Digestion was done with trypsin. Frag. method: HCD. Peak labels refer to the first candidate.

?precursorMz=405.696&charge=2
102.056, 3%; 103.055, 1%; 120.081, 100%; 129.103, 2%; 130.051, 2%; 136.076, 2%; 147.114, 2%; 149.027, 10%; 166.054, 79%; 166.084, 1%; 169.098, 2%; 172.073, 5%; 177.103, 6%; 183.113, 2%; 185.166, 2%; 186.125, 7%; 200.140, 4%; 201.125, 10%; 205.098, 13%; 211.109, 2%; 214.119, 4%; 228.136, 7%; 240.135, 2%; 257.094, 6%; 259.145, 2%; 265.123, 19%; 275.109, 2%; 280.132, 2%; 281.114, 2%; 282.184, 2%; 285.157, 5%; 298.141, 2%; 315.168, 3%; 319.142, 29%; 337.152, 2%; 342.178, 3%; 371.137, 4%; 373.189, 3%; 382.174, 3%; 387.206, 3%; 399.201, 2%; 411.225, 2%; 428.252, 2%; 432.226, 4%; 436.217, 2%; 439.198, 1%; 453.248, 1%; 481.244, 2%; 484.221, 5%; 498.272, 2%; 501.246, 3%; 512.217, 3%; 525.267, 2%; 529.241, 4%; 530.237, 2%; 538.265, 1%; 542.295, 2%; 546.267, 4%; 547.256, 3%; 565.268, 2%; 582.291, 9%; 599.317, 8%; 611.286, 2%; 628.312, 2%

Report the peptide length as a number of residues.
7 residues in total.

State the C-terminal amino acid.
Methionine [M].

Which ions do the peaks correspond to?
y(1)-CH4SO = 102.056, immonium F = 120.081, y(1) = 166.054, int(GN) = 172.073, a(2) = 177.103, int(NV-CO) = 186.125, int(NL-CO) = 200.140, y(2)-CH4SO = 201.125, b(2) = 205.098, int(NV) = 214.119, int(NL) = 228.136, y(2) = 265.123, int(GNL) = 285.157, y(3)-CH4SO = 315.168, b(3) = 319.142, int(NLN) = 342.178, int(GNLN) = 399.201, y(4)-CH4SO = 428.252, b(4) = 432.226, b(5)-NH3 = 529.241, y(5)-CH4SO = 542.295, b(5) = 546.267, y(6)-CH4SO = 599.317, b(6)-NH3 = 628.312

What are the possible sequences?
FGNLNVM[Oxidation], 98%

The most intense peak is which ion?
The ion observed at m/z 120.081 is immonium F. It represents the immonium ion of phenylalanine.

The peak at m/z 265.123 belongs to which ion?
m/z 265.123 = y(2); the last 2 residues (VM), charge 1+.